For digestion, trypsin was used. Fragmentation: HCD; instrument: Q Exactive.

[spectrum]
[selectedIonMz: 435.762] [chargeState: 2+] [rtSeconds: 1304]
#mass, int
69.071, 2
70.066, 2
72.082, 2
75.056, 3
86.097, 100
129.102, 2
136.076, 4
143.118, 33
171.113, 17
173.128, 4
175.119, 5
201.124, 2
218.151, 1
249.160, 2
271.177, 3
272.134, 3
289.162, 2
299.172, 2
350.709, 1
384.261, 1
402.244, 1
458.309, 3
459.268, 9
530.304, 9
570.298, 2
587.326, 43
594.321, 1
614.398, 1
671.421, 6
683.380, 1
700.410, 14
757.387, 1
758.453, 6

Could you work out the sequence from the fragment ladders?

From precursor m/z 435.762 and charge 2+, the neutral mass comes to 869.509 Da.

y series, C-terminal end first, starting from the mass of water plus a proton (19.018):
y1 175.119: +156.101 = R
y2 289.162: +114.043 = N
y3 402.244: +113.082 = L/I
y4 459.268: +57.024 = G
y5 530.304: +71.036 = A
y6 587.326: +57.022 = G
y7 700.410: +113.084 = L/I
Whole peptide (MH+) minus the last y ion: 170.11 = a gap that could be A + V, or G + L/I

Reading, N- to C-terminus: <gap 170.11>LGAGLNR (unresolved stretches are given as masses). L = Leu or Ile.

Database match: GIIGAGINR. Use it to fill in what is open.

- GI: calculated 170.106, observed 170.11
Total: 869.508 Da calculated, 869.509 Da from the precursor.

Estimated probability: 99%
Ion assignments:
86.097: imm L/I
587.326: y6+
143.118: a2+
171.113: b2+
700.410: y7+
459.268: y4+
530.304: y5+
175.119: y1+
272.134: y2-NH3+
299.172: internal-IGAG
289.162: y2+
570.298: y6-NH3+
350.709: y7++
683.380: y7-NH3+
402.244: y3+